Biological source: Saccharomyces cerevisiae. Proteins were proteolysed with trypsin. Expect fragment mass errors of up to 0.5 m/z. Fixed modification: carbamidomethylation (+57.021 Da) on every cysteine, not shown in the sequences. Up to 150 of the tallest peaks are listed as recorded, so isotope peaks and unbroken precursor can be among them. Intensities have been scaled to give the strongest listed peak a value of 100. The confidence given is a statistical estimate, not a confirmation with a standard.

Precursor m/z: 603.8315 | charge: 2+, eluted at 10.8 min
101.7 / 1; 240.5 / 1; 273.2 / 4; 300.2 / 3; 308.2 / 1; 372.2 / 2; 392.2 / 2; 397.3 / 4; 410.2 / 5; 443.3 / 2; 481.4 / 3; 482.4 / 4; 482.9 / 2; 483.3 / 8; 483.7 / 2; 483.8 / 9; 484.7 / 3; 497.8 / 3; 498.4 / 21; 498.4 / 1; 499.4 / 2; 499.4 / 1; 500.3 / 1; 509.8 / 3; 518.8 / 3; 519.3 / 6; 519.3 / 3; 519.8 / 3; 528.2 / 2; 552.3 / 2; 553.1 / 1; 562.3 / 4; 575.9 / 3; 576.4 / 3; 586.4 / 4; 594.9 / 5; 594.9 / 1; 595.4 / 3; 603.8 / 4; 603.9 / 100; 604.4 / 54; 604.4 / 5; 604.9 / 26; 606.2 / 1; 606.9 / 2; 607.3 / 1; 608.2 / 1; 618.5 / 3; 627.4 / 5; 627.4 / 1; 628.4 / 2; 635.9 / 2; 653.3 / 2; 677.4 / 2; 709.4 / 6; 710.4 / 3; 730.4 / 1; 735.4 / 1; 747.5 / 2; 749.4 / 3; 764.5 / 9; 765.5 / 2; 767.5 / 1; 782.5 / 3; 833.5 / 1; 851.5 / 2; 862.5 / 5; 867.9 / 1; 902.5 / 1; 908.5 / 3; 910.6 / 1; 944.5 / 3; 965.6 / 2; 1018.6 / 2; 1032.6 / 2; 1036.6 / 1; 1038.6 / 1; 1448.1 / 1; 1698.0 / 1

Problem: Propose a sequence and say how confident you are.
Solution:
* GLAGGSHEPIIR (90%)
* GLAGGSHEPLIR (10%)
The I/L forms fit the peaks equally well.

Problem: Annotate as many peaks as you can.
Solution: b6 at 443.3; y4-NH3 at 481.4; y9(2+) at 483.3; y4 at 498.4; y10-H2O(2+) at 509.8; y10(2+) at 518.8; a7 at 552.3; b7-H2O at 562.3; precursor-H2O(2+) at 594.9; y5 at 627.4; b8 at 709.4; b8 iso1 at 710.4; y6-NH3 at 747.5; y6 at 764.5; y6 iso1 at 765.5; y7-H2O at 833.5; y7 at 851.5; b10-NH3 at 902.5; y8 at 908.5; y9 at 965.6; y10-H2O at 1018.6; b11 at 1032.6; y10 at 1036.6

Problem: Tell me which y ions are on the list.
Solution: y4, y5, y6, y7, y8, y9 and y10.